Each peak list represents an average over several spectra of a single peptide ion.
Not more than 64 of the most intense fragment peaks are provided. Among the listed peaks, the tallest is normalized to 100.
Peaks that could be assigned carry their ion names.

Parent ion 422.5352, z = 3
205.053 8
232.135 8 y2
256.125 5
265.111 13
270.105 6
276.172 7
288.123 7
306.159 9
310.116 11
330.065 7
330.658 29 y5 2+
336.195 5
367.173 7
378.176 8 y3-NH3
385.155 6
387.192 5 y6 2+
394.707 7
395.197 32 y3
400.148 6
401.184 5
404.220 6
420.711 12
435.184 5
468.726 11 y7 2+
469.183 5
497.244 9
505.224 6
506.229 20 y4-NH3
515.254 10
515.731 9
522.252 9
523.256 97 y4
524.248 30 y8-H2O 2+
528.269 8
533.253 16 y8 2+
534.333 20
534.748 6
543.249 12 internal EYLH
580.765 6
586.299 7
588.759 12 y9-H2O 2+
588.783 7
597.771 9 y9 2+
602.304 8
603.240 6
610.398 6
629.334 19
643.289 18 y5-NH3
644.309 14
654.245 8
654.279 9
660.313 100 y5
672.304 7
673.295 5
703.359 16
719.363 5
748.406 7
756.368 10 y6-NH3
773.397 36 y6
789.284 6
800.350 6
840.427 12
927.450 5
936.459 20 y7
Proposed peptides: {"AEEYLHQYGR": "99%"}
PTMs: none; Formula: C56H80N16O18; Calculated monoisotopic mass: 1264.5836 Da; Cleavages seen: 8 of 9; Stretches of unproven order: G9-R10

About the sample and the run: Species: Zea mays. MS/MS fragmentation: CID.